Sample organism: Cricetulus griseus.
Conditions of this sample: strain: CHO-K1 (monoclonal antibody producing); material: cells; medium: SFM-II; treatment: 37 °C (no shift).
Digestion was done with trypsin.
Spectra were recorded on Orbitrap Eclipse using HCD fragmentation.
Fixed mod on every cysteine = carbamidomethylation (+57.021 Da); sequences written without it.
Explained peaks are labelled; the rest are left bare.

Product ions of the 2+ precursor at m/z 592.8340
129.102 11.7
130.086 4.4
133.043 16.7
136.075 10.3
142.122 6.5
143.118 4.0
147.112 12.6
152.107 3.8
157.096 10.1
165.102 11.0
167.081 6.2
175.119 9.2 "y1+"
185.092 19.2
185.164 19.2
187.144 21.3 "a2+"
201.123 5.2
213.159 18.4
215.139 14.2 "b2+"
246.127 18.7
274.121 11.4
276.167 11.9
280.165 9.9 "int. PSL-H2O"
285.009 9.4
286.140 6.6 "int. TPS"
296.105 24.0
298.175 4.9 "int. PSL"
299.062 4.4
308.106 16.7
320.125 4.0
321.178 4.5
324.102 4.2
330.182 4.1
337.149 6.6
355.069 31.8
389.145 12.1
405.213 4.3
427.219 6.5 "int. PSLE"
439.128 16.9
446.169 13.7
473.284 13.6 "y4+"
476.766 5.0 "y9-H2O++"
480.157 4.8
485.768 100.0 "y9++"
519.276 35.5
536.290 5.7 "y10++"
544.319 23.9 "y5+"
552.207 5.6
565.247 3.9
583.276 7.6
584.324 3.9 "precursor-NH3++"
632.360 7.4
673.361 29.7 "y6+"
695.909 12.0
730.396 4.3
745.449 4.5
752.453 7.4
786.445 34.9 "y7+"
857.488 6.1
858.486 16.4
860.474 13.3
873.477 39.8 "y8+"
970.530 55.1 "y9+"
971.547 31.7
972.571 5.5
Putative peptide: LTPSLEAGLQR, very high, 99%
Calculated monoisotopic mass: 1183.6561 Da
Precursor mass error: -2.2 ppm
Backbone bonds with an ion: 8 of 10
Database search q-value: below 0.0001
Residues whose order the peaks leave open: G8-Q10